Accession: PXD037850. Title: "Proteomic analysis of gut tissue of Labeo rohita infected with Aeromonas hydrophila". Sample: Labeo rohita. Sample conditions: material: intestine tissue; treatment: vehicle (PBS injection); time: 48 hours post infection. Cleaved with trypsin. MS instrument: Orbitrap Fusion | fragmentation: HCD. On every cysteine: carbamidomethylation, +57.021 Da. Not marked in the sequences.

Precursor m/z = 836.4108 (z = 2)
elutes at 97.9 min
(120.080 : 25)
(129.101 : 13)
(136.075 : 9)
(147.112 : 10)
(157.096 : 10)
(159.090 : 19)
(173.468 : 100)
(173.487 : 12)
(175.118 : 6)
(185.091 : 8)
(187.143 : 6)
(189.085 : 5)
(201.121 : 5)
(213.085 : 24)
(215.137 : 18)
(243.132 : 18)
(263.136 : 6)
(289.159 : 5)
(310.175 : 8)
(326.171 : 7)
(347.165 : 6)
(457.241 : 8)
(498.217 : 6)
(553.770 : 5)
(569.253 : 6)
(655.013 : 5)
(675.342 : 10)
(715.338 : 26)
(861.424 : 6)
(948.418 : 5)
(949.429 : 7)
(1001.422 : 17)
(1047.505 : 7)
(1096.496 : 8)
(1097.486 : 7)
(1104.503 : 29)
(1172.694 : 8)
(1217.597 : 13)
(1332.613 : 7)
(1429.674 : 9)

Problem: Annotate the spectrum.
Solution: {"y1 +K": 147.112, "y2 +Y": 310.175, "y3 +F": 457.241, "y5 +AF": 675.342, "y6 +W": 861.424, "y9 +GDA": 1104.503, "y10 +L": 1217.597, "y11 +D": 1332.613, "y12 +P": 1429.674, "y12++": 715.338, "b2 +IE": 243.132, "y1-H2O": 129.101, "a2": 215.137, "int PD-CO": 185.091, "int PD": 213.085, "int PDL": 326.171, "int PDLGD": 498.217, "int PDLGDA": 569.253, "imm F": 120.080, "imm Y": 136.075, "imm W": 159.090}

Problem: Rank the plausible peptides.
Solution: IEPDLGDAWAFFYK
Certainty: secure, 99%

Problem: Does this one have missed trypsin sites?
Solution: Zero missed sites.

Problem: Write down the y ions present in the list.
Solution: y1, y2, y3, y5, y6, y9, y10, y11 and y12.